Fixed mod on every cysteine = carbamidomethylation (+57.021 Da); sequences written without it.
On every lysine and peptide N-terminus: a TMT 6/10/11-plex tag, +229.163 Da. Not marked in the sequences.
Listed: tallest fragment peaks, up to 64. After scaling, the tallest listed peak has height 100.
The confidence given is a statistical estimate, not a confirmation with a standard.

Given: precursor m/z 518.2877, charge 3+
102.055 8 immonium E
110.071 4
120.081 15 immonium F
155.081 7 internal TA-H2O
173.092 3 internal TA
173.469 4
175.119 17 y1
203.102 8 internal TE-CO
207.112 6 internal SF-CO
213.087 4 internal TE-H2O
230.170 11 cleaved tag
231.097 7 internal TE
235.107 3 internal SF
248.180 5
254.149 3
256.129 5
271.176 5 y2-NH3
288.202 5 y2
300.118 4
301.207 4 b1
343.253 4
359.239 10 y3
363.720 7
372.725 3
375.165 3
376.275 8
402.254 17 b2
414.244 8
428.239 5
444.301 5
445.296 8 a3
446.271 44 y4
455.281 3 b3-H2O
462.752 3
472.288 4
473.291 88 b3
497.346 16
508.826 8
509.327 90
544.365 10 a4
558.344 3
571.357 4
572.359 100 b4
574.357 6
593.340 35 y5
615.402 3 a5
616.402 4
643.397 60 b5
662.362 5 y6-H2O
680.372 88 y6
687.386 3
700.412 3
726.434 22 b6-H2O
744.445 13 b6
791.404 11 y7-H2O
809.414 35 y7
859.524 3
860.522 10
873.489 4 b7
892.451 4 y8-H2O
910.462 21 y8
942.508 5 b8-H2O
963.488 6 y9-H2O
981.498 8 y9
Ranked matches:
* ATAVATESFSAIR (high, 99%)
PTMs: only the fixed ones | Elemental formula: C65[13C]4H114N17[15N]O22 | Theoretical neutral mass: 1551.8460 Da | Share of listed intensity explained: 76% | Cleavages seen: 12 of 12 | Protein match: Uncharacterized protein (CTHT_0057800, G0SCM9) | Protein's organism: Chaetomium thermophilum | Order taken from the database: none

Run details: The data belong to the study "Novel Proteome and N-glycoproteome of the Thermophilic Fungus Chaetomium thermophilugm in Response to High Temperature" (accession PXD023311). This one is from Thermochaetoides thermophila. The sample: strain: CGMCC 3.17990; material: mycelium; medium: CCM medium; time: 3 days growth; temperature: 30, 50 and 55 °C mixed in one TMT set; fraction: 9. The digest was prepared with trypsin. MS/MS on Q Exactive Plus, fragmentation by HCD.